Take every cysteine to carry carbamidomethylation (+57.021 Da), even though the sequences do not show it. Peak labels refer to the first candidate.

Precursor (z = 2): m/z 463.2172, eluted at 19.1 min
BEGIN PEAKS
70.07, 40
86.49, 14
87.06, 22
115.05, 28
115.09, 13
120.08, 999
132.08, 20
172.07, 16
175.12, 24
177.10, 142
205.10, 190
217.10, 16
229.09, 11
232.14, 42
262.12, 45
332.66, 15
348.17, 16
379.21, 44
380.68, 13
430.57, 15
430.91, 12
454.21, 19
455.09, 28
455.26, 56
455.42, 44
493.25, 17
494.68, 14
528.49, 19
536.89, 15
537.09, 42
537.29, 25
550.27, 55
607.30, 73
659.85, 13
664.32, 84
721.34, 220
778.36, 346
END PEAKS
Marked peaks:
Imm-N: 87.06
GG internal: 115.05
Imm-F: 120.08
GN internal: 172.07
y1+: 175.12
a2+: 177.10
b2+: 205.10
GGN internal: 229.09
y2+: 232.14
b3+: 262.12
y7++: 332.66
y3+: 379.21
prec-H2O++: 454.21
y4+: 493.25
y5+: 550.27
y6+: 607.30
y7+: 664.32
y8+: 721.34
y9+: 778.36
Sequences that fit: {"FGGGGGNFGR": 0.99}
Chemical formula: C40H56N14O12 | Calculated mass: 924.4202 Da | Matched intensity: 85% | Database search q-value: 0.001 | Precursor neutral mass: 924.420 Da | Cleavage: one end was not made by the enzyme | Order taken from the database: none

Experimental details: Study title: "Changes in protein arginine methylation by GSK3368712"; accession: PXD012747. In terms of species, the sample is from Homo sapiens. Digestion: trypsin. Ion dissociation was performed by HCD.